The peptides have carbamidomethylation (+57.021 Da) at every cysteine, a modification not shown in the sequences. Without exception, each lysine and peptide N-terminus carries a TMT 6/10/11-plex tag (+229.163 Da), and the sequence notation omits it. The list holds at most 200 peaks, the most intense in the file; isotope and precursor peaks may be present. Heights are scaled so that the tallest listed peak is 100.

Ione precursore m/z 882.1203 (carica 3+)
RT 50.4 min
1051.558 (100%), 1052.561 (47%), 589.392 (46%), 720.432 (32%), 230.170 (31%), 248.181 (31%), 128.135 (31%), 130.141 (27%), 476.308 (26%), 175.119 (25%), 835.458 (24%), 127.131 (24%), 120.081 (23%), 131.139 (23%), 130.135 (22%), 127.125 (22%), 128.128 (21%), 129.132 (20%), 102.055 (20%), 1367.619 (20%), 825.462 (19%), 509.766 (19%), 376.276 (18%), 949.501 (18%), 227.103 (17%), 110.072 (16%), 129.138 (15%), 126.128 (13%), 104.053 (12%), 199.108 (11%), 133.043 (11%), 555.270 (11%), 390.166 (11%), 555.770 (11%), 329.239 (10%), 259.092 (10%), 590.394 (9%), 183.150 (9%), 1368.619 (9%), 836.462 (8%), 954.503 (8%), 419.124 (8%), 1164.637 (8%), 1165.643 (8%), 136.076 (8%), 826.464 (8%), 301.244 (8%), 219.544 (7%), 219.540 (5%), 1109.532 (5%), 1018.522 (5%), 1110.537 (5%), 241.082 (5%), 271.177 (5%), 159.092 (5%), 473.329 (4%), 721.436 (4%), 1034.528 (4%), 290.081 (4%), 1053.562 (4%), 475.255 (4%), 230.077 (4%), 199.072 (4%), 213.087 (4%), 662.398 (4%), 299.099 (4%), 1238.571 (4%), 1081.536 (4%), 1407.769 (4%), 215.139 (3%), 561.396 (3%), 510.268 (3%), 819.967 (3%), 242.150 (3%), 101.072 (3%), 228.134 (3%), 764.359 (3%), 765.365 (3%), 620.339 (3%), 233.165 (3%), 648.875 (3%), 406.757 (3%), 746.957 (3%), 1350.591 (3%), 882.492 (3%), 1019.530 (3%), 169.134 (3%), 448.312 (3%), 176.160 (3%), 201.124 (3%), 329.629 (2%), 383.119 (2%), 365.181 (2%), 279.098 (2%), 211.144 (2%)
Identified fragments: 175.119 y1 +R; 662.398 y5; 825.462 y6 +Y; 954.503 y7 +E; 1051.558 y8 +P; 1164.637 y9 +I; 329.239 b1 +V; 476.308 b2 +F; 589.392 b3 +I; 720.432 b4 +M; 835.458 b5 +D; 949.501 b6 +N; 1109.532 b7 +C; 1238.571 b8 +E; 1367.619 b9 +E; 271.177 y2-NH3; 1034.528 y8-NH3; 1350.591 b9-NH3; 301.244 a1; 448.312 a2; 561.396 a3; 1081.536 a7; 183.150 int IP-CO; 199.108 int PE-CO; 211.144 int IP; 227.103 int PE; 228.134 int LN; 230.077 int DN; 241.082 int EE-H2O; 259.092 int EE; 290.081 int CE; 390.166 int PEY; 419.124 int CEE; 764.359 int PEYLNF; 102.055 E immonium; 104.053 M immonium; 120.081 F immonium; 133.043 C(cam) immonium; 136.076 Y immonium; 230.170 cleaved tag; 126.128 reporter; 127.125 reporter; 127.131 reporter; 128.128 reporter; 128.135 reporter; 129.132 reporter; 129.138 reporter; 130.135 reporter; 130.141 reporter; 131.139 reporter; 590.394 b3 iso1; 721.436 b4 iso1; 765.365 int PEYLNF iso1; 826.464 y6 iso1; 836.462 b5 iso1; 1052.561 y8 iso1; 1053.562 y8 iso2; 1110.537 b7 iso1; 1165.643 y9 iso1; 1368.619 b9 iso1
Best candidate: VFIMDNCEELIPEYLNFIR
Reliability: firm
PTMs: only the fixed ones
Molecular formula: C118[13C]4H187N26[15N]O34S2
Calculated mass: 2643.3280 Da
Error: +4.2 ppm
Intensity explained: 82%
Backbone bonds with an ion: 15 of 18
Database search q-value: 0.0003
From protein: Heat shock protein HSP 90-alpha (HSP90AA1, P07900)
Order not fixed by the main ion series: L15-I18

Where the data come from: Species sampled: Homo sapiens. Proteins were subjected to digestion with trypsin. Fragmentation type: HCD.